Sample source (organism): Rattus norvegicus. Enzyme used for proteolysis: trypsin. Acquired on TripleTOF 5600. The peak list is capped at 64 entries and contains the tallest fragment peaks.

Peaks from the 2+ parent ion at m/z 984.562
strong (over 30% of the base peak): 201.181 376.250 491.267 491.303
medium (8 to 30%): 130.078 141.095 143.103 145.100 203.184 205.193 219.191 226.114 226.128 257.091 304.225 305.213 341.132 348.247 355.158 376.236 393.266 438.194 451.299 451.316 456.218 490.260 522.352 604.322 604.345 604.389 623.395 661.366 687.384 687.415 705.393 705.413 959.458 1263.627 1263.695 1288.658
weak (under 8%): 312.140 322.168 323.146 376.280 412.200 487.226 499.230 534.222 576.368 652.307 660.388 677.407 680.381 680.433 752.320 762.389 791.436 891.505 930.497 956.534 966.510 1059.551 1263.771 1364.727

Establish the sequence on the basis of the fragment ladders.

Precursor m/z 984.562, charge 2+, neutral mass 1967.109 Da.

y series, C-terminal end first, starting from the mass of water plus a proton (19.018):
y1 451.316: +432.298 = K(+304.21)
y2 522.352: +71.036 = A
y3 623.395: +101.043 = T
y4 680.433: +57.038 = G
y(n) 1263.695: +583.262 = an open gap
y(n) 1364.727: +101.032 = T
MH+ - last y ion: 603.39 = an open gap

b ions read from the N-terminal end; the starting point is a proton (1.007):
b1 376.250: +375.243 = A with the terminal +304.21
b2 491.267: +115.017 = D
b4 705.413: +214.146 = maybe L/I + T; order not shown
b(n) 1059.551: +354.138 = an open gap
b(n) 1288.658: +229.107 = maybe Q + T; order not shown

From b 491.267, y 1364.727 and the neutral mass: 113.13 = L/I

These singly charged ions give only part of the sequence: (+304.21)-ADLT[gap 354.138][gap 229.107]GTAK(+304.21). Leu and Ile weigh the same, so both are written L.

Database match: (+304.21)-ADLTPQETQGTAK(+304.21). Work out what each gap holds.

354.138 = PQE (calculated 354.154)
229.107 = TQ (calculated 229.106)
Calculated mass 1967.078 Da; observed 1967.109 Da.

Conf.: 0.99
Annotation: 491.267 = b2; 376.250 = b1; 451.316 = y1; 705.413 = b4; 305.213 = tag ion; 355.158 = PQE internal; 1263.695 = y9; 623.395 = y3; 1288.658 = b9; 522.352 = y2; 677.407 = a4; 576.368 = a3; 891.505 = y6-H2O; 1364.727 = y10; 680.433 = y4; 1059.551 = b7